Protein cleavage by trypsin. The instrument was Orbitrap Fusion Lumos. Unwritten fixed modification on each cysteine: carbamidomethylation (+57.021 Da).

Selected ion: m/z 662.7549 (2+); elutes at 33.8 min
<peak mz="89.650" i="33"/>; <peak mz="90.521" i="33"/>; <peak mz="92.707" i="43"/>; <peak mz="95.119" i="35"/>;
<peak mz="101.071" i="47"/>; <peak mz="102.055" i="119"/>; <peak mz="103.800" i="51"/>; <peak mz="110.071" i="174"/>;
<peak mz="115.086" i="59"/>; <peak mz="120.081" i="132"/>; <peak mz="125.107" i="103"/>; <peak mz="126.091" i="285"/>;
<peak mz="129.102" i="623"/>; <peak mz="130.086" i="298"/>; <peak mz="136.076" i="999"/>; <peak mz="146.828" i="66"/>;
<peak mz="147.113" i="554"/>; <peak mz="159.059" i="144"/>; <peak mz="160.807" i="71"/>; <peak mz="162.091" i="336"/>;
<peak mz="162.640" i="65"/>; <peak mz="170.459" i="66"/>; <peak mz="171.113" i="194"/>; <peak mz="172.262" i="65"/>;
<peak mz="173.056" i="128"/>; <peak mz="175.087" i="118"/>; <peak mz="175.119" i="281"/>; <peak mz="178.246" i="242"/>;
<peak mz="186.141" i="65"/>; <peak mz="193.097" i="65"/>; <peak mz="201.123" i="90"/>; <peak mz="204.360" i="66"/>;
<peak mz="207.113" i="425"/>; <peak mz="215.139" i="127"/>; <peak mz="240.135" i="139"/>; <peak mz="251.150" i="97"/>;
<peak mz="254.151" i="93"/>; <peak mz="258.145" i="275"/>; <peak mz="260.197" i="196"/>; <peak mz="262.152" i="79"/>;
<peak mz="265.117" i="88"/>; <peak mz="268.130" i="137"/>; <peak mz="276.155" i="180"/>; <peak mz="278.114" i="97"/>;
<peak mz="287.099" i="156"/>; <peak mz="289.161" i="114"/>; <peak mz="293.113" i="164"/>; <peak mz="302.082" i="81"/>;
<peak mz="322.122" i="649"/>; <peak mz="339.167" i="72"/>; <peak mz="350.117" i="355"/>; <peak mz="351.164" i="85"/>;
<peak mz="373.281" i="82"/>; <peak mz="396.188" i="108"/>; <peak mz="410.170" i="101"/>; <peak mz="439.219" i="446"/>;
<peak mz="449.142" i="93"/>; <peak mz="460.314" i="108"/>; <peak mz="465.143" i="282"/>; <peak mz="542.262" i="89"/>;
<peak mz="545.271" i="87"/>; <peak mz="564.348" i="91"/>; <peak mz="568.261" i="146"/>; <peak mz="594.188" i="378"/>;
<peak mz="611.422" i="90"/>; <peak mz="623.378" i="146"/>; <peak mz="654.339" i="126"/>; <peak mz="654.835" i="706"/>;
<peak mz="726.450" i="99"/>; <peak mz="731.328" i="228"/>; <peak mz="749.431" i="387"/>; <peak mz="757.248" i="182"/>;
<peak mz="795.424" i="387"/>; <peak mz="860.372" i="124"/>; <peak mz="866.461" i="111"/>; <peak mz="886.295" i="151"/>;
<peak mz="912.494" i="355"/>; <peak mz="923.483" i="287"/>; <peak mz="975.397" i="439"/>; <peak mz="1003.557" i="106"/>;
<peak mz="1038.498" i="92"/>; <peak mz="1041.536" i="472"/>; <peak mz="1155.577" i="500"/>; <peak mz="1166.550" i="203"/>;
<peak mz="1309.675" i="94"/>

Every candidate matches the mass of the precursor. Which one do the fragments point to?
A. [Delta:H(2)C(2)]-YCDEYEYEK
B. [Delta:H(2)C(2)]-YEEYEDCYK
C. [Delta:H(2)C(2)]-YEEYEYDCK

Choose A, [Delta:H(2)C(2)]-YCDEYEYEK.

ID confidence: 90%
Fragment matches:
immonium E	102.055
y1-H2O+	129.102
y1-NH3+	130.086
immonium Y	136.076
y1+	147.113
a1+	162.091
y2-H2O+	258.145
y2+	276.155
a2+	322.122
b2+	350.117
y3+	439.219
b3+	465.143
y4+	568.261
b4+	594.188
y5+	731.328
b5+	757.248
y6+	860.372
b6+	886.295
y7+	975.397